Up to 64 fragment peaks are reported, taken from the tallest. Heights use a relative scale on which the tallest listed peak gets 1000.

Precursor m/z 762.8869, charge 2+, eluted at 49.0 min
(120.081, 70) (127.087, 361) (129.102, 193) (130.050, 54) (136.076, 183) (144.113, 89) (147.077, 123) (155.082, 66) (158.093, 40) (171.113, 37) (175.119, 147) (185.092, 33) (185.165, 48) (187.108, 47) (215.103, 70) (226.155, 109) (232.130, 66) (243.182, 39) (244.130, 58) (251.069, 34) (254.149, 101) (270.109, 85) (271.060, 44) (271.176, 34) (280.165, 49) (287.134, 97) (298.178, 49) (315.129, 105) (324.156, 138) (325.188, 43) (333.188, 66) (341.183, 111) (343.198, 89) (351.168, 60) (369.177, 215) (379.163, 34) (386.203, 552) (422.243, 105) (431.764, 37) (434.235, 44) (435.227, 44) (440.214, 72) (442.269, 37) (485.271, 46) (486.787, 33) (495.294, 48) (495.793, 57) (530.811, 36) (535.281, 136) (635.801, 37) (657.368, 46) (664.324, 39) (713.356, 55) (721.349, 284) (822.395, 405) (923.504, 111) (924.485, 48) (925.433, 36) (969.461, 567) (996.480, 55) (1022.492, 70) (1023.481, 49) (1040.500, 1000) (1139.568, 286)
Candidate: VDK(carb)VAFTGETTTGR
Confidence in the match: 90%
Other contenders: none in contention
Modifications: carbamylation on K3; Molecular formula: C64H105N19O24; Calculated mass: 1523.7580 Da; Share of listed intensity explained: 58%; Cleavages seen: 12 of 13; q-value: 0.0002; Protein match: Aldehyde dehydrogenase (aldA, A0A918QEG4); Position in protein: 255-268; Taxon: Echinicola pacifica; Order taken from the database: T12-G13
Ion assignments:
120.081,F immonium
158.093,y1-NH3
171.113,int(VA)
175.119,y1
187.108,a2
215.103,b2
243.182,int(K(carb)V-CO)
271.176,int(K(carb)V)
287.134,int(DK(carb))
333.188,y3
369.177,b3-NH3
386.203,b3
434.235,y4
485.271,b4
535.281,y5
664.324,y6
713.356,y13 2+
721.349,y7
822.395,y8
969.461,y9
1022.492,y10-H2O
1023.481,y10-NH3
1040.500,y10
1139.568,y11

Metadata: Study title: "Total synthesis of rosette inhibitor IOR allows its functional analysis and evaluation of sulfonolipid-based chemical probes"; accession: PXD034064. Proteolysis was carried out with trypsin.